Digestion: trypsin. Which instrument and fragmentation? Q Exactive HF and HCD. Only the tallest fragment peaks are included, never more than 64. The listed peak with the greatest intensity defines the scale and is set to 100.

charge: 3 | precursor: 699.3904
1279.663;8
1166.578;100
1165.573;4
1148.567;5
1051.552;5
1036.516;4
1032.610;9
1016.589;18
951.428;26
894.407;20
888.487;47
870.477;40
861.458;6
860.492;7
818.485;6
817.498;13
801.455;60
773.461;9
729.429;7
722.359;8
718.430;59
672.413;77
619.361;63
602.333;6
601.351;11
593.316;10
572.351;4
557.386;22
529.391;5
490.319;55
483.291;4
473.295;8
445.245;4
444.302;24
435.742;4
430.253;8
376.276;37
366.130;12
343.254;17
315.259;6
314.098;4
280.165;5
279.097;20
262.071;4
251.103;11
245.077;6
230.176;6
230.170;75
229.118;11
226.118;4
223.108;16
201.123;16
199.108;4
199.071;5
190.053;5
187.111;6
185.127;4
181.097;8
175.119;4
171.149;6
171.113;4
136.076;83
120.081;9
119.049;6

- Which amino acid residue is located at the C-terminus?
  Lysine, symbol K.

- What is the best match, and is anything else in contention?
  (+229.16)-LTLDESYDLVVENK(+229.16), 0.99

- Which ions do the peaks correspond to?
  376.276,y_1
490.319,y_2
619.361,y_3
718.430,y_4
817.498,y_5
343.254,b_1
444.302,b_2
557.386,b_3
672.413,b_4
801.455,b_5
888.487,b_6
1051.552,b_7
1166.578,b_8
1279.663,b_9
473.295,y_2-NH3
601.351,y_3-H2O
602.333,y_3-NH3
870.477,b_6-H2O
1148.567,b_8-H2O
315.259,a_1
529.391,a_3
773.461,a_5
860.492,a_6
201.123,int LD-CO
223.108,int SY-CO
229.118,int LD
245.077,int DE
251.103,int SY
279.097,int YD
366.130,int SYD
136.076,imm. Y
230.170,intact tag